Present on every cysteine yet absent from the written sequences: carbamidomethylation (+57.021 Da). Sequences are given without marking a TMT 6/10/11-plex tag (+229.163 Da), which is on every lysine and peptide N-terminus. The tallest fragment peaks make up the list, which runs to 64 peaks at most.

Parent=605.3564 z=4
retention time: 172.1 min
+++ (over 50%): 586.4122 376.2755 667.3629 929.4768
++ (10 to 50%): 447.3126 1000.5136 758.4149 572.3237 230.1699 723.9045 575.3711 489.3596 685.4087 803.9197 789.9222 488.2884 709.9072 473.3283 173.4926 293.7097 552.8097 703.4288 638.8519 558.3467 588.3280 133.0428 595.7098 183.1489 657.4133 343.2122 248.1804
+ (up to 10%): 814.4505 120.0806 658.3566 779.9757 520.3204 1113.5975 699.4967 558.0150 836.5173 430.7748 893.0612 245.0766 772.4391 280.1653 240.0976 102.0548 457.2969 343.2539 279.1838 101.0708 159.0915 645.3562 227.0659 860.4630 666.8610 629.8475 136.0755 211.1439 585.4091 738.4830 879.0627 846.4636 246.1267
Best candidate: CIKDEATGLCLLPLK 0.99
Mods: only the fixed ones
Formula: C99[13C]12H191N22[15N]3O29S2
Precursor mass error: -1.2 ppm
Matched intensity: 49%
Bonds covered: 12 of 14
Observed mass: 2417.396 Da
Labelled peaks: 102.0548 = immonium E, 133.0428 = immonium C(cam), 183.1489 = internal LP-28, 211.1439 = internal LP, 227.0659 = internal DE-18, 230.1699 = cleaved tag, 245.0766 = internal DE, 293.7097 = y3^2, 376.2755 = y1, 430.7748 = b3^2, 488.2884 = b4^2, 489.3596 = y2, 552.8097 = b5^2, 586.4122 = y3, 588.3280 = b6^2, 629.8475 = b7-18^2, 638.8519 = b7^2, 658.3566 = b8-18^2, 667.3629 = b8^2, 699.4967 = y4, 723.9045 = b9^2, 803.9197 = b10^2, 860.4630 = b11^2

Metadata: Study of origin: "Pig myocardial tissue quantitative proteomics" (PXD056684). The biological material was derived from Sus scrofa domesticus. Sample details: strain: Large White; material: myocardial tissue. The proteins were cleaved with trypsin. Setup: Orbitrap Fusion, HCD.